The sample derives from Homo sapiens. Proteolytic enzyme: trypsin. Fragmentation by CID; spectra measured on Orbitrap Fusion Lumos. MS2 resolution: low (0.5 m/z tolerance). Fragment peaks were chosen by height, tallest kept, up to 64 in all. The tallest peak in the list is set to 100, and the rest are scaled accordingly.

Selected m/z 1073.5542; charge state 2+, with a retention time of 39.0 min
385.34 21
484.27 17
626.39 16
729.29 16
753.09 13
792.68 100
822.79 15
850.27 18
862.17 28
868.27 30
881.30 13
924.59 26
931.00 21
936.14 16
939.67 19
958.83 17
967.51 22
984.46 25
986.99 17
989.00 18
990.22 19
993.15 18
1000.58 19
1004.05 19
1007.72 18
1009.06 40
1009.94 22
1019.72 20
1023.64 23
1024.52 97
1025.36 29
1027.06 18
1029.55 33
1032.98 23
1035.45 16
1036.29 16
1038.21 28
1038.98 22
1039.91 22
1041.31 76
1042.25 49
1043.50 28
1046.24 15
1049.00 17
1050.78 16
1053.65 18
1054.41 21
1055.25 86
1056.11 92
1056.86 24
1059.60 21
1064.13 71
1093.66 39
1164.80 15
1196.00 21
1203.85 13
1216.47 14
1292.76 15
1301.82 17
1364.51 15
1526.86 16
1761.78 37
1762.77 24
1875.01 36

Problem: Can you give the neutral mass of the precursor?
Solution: It is 2145.094 Da, since (m/z − 1.00728) × 2 gives that value.

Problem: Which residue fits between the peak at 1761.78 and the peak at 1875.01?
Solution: The two peaks differ by 113.23; this matches leucine or isoleucine (L/I), residue mass 113.08.

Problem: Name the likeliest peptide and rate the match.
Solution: NLALC[Trioxidation]PANHAPLQEAAVIPR
ID confidence: 85%
Other candidates: none

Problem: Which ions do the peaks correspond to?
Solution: 792.68: y15++; 1064.13: precursor-H2O++; 1093.66: y10; 1761.78: b17; 1875.01: b18; 868.27: y16++; 924.59: y17++; 1762.77: b17 13C; 385.34: y3; 1053.65: b10; 1007.72: y19-H2O++; 484.27: y4; 1301.82: y12; 1035.45: b10-H2O; 626.39: y6; 1164.80: y11

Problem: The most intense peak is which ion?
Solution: m/z 792.68 is identified as y15++, representing the last 15 residues (PANHAPLQEAAVIPR), charge 2+.

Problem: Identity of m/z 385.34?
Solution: The annotation at m/z 385.34 is y3, which stands for the last 3 residues (IPR), charge 1+.